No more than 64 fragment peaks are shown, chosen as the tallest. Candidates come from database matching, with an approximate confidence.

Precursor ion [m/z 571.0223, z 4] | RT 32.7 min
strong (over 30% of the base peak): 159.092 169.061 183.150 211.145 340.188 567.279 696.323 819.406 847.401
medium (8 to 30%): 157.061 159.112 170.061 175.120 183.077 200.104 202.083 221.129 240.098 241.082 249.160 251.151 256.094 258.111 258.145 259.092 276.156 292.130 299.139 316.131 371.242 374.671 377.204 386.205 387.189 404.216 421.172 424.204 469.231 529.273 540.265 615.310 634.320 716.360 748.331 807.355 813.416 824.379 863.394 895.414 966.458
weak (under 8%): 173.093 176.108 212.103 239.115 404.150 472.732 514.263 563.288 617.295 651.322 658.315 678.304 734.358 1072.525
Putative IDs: {"HRDHAMVPLEEAAQEYQEK": 0.99}
Modified residues: none; Elemental formula: C97H149N29O33S; Calculated mass: 2280.0593 Da; Precursor error: +0.3 ppm; Matched intensity: 65%; Bond coverage: 12 of 18; Protein match: E3 ubiquitin-protein ligase TRIM21 (TRIM21, P19474); Species: Homo sapiens
Fragment assignments:
y2 276.156
y3 404.216
y4 567.279
y5 696.323
y6 824.379
y7 895.414
y8 966.458
b5 617.295
b6 748.331
b6++ 374.671
b7 847.401
b7++ 424.204
b8++ 472.732
b9++ 529.273
b11++ 658.315
y2-H2O 258.145
y3-H2O 386.205
y3-NH3 387.189
y5-H2O 678.304
y6-NH3 807.355
a7 819.406
internal PL-CO 183.150
internal AQ 200.104
internal PL 211.145
internal QE-H2O 240.098
internal EE-H2O 241.082
internal QE 258.111
internal EE 259.092
internal YQ 292.130
internal PLE 340.188
internal QEY 421.172
internal PLEE 469.231
internal PLEEA 540.265

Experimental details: The analysed material came from Homo sapiens. Sample details: material: primary hepatic stellate cells; treatment: vehicle (PBS); time: 1 h; extract: anti-His tag co-immunoprecipitation. Digested with trypsin. Recorded with HCD fragmentation (instrument: Orbitrap Fusion).